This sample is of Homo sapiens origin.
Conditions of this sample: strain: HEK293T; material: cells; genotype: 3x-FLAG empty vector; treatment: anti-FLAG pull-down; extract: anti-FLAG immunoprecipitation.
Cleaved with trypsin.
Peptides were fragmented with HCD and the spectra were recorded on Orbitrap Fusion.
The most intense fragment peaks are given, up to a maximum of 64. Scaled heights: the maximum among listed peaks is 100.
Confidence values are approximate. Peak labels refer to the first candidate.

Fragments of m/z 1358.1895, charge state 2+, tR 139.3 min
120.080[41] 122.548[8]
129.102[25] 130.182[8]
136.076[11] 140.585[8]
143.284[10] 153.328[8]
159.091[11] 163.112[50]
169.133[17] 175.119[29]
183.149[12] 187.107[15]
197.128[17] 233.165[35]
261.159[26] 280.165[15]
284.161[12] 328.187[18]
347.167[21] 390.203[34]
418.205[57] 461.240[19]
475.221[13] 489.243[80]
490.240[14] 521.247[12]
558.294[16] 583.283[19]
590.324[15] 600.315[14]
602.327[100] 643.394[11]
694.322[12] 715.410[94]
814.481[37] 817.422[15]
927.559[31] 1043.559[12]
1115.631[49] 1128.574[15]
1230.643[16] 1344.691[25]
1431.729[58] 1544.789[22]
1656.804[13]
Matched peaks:
ion	m/z
y1 +R	175.12
y3 +GD	347.17
y4 +A	418.21
y5 +A	489.24
y6 +L	602.33
y7 +I	715.41
y8 +V	814.48
y9 +L	927.56
y11 +GM	1115.63
y12 +D	1230.64
y13 +N	1344.69
y14 +S	1431.73
b2 +FL	261.16
b3 +E	390.20
b4 +A	461.24
b5 +P	558.29
a2	233.17
PV-CO internal	169.13
VS internal	187.11
PV internal	197.13
PVS internal	284.16
PVSGNQ internal	583.28
immonium F	120.08
Top hit: FLEAPVSGNQQLSNDGMLVILAAGDR (confident)
PTMs: none
Chemical formula: C117H191N33O39S
Monoisotopic mass: 2714.3698 Da
Precursor error: -2.0 ppm
Intensity explained: 71%
Cleavages seen: 16 of 25
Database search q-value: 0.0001
Measured neutral mass: 2714.364 Da
Residues whose order the peaks leave open: F1-L2, V6-L12, G16-M17, G24-D25